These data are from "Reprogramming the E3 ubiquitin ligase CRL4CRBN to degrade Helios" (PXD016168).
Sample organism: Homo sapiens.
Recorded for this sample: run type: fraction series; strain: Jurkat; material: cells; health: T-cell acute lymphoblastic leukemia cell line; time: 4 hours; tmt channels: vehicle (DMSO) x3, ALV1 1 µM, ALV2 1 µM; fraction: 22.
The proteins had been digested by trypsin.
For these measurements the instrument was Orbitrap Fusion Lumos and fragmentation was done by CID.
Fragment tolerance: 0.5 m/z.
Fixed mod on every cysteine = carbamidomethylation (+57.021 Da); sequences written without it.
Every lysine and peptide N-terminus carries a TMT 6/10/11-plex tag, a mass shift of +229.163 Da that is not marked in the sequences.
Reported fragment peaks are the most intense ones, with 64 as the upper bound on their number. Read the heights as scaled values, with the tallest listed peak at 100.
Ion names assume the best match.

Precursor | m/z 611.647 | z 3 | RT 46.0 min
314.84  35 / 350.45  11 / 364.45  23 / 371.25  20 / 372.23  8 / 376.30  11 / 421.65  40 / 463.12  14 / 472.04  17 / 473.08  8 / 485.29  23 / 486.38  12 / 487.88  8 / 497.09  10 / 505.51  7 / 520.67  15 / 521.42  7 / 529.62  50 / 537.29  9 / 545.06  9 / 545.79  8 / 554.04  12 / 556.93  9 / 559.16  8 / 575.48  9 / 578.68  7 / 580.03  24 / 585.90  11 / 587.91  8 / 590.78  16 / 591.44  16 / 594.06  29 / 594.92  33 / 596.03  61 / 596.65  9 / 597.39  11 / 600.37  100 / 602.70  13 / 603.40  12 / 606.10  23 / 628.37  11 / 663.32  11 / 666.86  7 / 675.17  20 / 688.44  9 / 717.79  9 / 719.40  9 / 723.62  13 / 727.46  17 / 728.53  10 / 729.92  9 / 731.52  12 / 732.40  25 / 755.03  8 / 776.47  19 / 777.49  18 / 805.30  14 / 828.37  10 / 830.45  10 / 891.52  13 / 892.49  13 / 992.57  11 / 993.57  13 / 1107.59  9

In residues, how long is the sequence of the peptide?
The peptide has 13 residues.

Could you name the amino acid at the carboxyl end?
Arginine, R.

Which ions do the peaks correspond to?
m/z 371.25: y3+
m/z 485.29: y4+
m/z 776.47: y6+
m/z 891.52: y7+
m/z 992.57: y8+
m/z 497.09: y8++
m/z 554.04: y9++
m/z 603.40: y10++
m/z 628.37: b3+
m/z 314.84: b3++
m/z 727.46: b4+
m/z 364.45: b4++
m/z 421.65: b5++
m/z 472.04: b6++
m/z 529.62: b7++
m/z 675.17: b9++
m/z 487.88: y8-H2O++
m/z 600.37: a3+
m/z 728.53: b4+ isotope

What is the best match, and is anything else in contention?
HFNVNTDYQNPVR
Estimated confidence: 0.99